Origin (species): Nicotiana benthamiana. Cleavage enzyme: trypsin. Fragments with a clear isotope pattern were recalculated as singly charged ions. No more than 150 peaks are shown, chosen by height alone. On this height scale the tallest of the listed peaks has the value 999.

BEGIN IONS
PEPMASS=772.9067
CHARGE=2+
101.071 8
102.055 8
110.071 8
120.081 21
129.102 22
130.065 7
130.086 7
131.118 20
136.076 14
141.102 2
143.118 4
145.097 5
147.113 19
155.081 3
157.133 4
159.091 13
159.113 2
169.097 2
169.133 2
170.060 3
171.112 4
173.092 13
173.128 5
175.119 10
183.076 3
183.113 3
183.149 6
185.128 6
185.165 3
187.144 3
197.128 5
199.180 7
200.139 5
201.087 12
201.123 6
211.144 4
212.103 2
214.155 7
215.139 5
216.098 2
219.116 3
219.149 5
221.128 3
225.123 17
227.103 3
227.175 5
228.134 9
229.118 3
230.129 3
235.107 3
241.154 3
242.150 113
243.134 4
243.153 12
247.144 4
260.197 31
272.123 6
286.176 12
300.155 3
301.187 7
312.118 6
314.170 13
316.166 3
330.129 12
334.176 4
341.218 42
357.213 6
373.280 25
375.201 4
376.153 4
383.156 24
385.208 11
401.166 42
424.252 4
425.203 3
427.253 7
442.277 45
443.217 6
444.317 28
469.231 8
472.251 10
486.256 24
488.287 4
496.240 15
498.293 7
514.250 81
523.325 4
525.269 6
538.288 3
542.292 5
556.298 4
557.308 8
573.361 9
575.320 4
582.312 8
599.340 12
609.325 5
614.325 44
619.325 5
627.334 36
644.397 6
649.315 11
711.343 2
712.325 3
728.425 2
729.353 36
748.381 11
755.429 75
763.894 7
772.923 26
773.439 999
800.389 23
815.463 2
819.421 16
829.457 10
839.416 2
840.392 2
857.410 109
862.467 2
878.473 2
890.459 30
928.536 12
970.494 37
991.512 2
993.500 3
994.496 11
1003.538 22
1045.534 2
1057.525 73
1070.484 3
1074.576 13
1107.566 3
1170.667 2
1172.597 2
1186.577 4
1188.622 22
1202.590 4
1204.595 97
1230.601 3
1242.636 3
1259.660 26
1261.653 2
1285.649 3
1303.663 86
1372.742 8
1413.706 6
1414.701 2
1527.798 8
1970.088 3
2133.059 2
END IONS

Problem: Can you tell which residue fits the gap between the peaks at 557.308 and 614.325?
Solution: The gap amounts to 57.017; the matching residue is glycine (G) at residue mass 57.021.

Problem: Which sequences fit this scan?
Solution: IQVFSLGAN[Deamidated]GDGPLR
Probability: 99%

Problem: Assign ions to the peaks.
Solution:
175.119: y1
442.277: y4
557.308: y5
614.325: y6
729.353: y7
800.389: y8
857.410: y9
970.494: y10
1057.525: y11
1204.595: y12
1303.663: y13
242.150: b2
341.218: b3
488.287: b4
575.320: b5
711.343: y7-H2O
712.325: y7-NH3
840.392: y9-NH3
1186.577: y12-H2O
1285.649: y13-H2O
1413.706: y14-H2O
225.123: b2-NH3
214.155: a2
763.894: prec-H2O^2+
143.118: internal LG-CO
155.081: internal GP
171.112: internal LG
173.128: internal SL-CO
183.113: internal SL-H2O
183.149: internal PL-CO
200.139: internal QV-CO
201.123: internal SL
211.144: internal PL
219.149: internal VF-CO
228.134: internal QV
235.107: internal FS
247.144: internal VF
316.166: internal VFS-H2O
334.176: internal VFS
375.201: internal QVF
101.071: Q immonium
120.081: F immonium
243.153: b2 isotope
1414.701: y14-H2O isotope

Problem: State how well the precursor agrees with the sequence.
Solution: Error in ppm: -0.4 (calculated m/z 772.9070).